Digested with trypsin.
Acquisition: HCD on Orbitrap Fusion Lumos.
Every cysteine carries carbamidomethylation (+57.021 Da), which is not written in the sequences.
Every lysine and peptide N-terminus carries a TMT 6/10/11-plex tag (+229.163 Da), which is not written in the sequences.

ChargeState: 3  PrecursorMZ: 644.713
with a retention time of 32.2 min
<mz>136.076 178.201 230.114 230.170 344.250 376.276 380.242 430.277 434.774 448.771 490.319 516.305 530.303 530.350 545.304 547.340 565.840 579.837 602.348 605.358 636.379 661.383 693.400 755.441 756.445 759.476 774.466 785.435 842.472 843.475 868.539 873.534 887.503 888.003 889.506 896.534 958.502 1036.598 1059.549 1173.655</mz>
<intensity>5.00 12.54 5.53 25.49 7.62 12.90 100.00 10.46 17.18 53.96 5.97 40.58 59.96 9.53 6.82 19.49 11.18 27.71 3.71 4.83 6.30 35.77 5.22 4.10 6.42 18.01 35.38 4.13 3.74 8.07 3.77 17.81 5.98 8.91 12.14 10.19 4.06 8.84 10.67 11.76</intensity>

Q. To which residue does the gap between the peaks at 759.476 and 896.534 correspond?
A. The interval measures 137.058 and matches histidine (H), residue mass 137.059.

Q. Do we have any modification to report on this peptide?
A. Modifications to report: none.

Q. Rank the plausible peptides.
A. KGDHYVLNGNK
ID confidence: 0.99
Close rivals: none in contention

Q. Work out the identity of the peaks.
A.
b3^2 380.242
b5^2 530.303
b4^2 448.771
y4 661.383
y5 774.466
b6^2 579.837
cleaved tag 230.170
y3 547.340
b3 759.476
y6 873.534
y1 376.276
y8 1173.655
b4 896.534
y7 1036.598
b7^2 636.379
y2 490.319
b8^2 693.400
imm. Y 136.076
a4 868.539

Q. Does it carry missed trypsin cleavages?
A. 1, located after K1.

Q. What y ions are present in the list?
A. y1, y2, y3, y4, y5, y6, y7 and y8.